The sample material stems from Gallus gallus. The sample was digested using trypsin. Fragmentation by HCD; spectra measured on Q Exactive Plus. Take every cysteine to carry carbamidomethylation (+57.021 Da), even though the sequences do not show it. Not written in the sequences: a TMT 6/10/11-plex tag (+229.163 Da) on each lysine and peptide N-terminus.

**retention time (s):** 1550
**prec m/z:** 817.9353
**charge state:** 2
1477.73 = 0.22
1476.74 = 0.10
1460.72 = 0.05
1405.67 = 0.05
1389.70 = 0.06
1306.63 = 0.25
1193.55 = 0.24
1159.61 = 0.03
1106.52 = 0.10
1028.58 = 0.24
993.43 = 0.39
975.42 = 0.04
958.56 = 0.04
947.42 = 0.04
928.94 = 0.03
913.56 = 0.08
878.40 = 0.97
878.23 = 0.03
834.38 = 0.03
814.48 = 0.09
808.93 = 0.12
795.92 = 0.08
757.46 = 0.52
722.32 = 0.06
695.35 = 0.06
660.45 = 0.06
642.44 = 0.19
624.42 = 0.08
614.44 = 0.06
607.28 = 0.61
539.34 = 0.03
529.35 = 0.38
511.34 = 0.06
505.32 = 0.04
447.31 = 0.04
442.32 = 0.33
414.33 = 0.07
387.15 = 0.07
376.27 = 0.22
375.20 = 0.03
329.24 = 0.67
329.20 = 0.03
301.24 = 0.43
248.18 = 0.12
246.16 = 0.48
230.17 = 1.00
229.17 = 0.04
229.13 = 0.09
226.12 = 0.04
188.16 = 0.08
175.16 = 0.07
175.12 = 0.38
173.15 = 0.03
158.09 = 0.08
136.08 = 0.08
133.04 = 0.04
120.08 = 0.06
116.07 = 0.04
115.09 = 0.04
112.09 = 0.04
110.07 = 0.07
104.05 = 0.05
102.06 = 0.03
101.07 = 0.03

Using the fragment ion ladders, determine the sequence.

With m/z 817.9353 and charge 2+, the precursor has a neutral mass of 1633.856 Da.

y series from the C-terminal end, starting value H2O + H+ (19.018):
y1 175.12: +156.10 = R
y2 246.16: +71.04 = A
y3 375.20: +129.04 = E
y5 607.28: +232.08 = a gap consistent with M + T
y6 722.32: +115.04 = D
y8 878.40: +156.08 = a gap consistent with G + V
y9 993.43: +115.03 = possibly D
y10 1106.52: +113.09 = L/I
y11 1193.55: +87.03 = S
y12 1306.63: +113.08 = L/I
What remains between the final y ion and the whole peptide (MH+)? 328.23 = V with the terminal +229.16

Reading the b ions from the N-terminus, with a proton (1.007) as the start:
b1 329.24: +328.23 = V with the terminal +229.16
b2 442.32: +113.08 = L/I
b3 529.35: +87.03 = S
b4 642.44: +113.09 = L/I
b5 757.46: +115.02 = possibly D
b6 814.48: +57.02 = G
b7 913.56: +99.08 = V
b8 1028.58: +115.02 = D
b9 1159.61: +131.03 = M
b11 1389.70: +230.09 = a gap consistent with E + T, or M + V
From the last b ion to the whole peptide (MH+, less water): 227.15 = a gap consistent with A + R

Across the two ladders, b 1159.61 to the complement of y 375.20: 101.06 = T

Result: VLSL{115.02}GVDMTEAR, incomplete where a mass is shown. I and L are not distinguished.

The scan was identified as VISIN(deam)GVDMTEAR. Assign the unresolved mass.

N(deam) weighs 115.027, for the gap of 115.02.
Whole peptide: calculated 1633.855 Da, measured 1633.856.

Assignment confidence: 0.99
Ions assigned:
| m/z | ion |
|---|---|
| 102.06 | E immonium |
| 104.05 | M immonium |
| 112.09 | R-17 immonium |
| 158.09 | y1-17 |
| 175.12 | y1 |
| 229.13 | y2-17 |
| 230.17 | tag ion |
| 246.16 | y2 |
| 301.24 | a1 |
| 329.24 | b1 |
| 375.20 | y3 |
| 387.15 | int. N(deam)GVD |
| 414.33 | a2 |
| 442.32 | b2 |
| 511.34 | b3-18 |
| 529.35 | b3 |
| 607.28 | y5 |
| 614.44 | a4 |
| 624.42 | b4-18 |
| 642.44 | b4 |
| 722.32 | y6 |
| 757.46 | b5 |
| 808.93 | p-18(2+) |
| 814.48 | b6 |
| 878.40 | y8 |
| 913.56 | b7 |
| 975.42 | y9-18 |
| 993.43 | y9 |
| 1028.58 | b8 |
| 1106.52 | y10 |
| 1159.61 | b9 |
| 1193.55 | y11 |
| 1306.63 | y12 |
| 1389.70 | b11 |